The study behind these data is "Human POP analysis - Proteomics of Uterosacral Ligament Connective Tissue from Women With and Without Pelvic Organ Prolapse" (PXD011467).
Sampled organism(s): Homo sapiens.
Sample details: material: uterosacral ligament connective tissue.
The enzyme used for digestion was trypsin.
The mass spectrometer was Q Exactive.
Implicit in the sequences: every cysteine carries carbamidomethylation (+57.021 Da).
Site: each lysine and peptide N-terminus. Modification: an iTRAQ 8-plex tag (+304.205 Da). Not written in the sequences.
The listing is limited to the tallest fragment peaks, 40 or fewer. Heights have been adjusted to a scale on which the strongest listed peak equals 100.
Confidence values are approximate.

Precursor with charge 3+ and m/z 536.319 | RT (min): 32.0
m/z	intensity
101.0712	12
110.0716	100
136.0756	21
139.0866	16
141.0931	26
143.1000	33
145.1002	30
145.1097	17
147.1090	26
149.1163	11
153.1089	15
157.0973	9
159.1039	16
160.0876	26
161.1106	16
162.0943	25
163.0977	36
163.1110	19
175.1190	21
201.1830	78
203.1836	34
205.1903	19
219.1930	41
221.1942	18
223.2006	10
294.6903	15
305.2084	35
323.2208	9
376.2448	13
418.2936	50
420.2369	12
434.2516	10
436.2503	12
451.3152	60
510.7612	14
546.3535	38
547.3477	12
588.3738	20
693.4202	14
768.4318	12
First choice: LQFTPQHK [98%]
Modifications: only the fixed ones | Share of listed intensity explained: 34% | Observed mass: 1605.935 Da | Order not shown by the fragments: T4-Q6
Annotated peaks:
101.0712	12	Q immonium
110.0716	100	H immonium
136.0756	21	unknown
139.0866	16	unknown
141.0931	26	unknown
143.1000	33	unknown
145.1002	30	unknown
145.1097	17	unknown
147.1090	26	unknown
149.1163	11	unknown
153.1089	15	unknown
157.0973	9	unknown
159.1039	16	unknown
160.0876	26	unknown
161.1106	16	unknown
162.0943	25	unknown
163.0977	36	unknown
163.1110	19	unknown
175.1190	21	unknown
201.1830	78	unknown
203.1836	34	unknown
205.1903	19	unknown
219.1930	41	unknown
221.1942	18	unknown
223.2006	10	unknown
294.6903	15	y2^2
305.2084	35	whole tag
323.2208	9	unknown
376.2448	13	unknown
418.2936	50	b1
420.2369	12	unknown
434.2516	10	unknown
436.2503	12	unknown
451.3152	60	y1
510.7612	14	unknown
546.3535	38	b2
547.3477	12	unknown
588.3738	20	y2
693.4202	14	b3
768.4318	12	unknown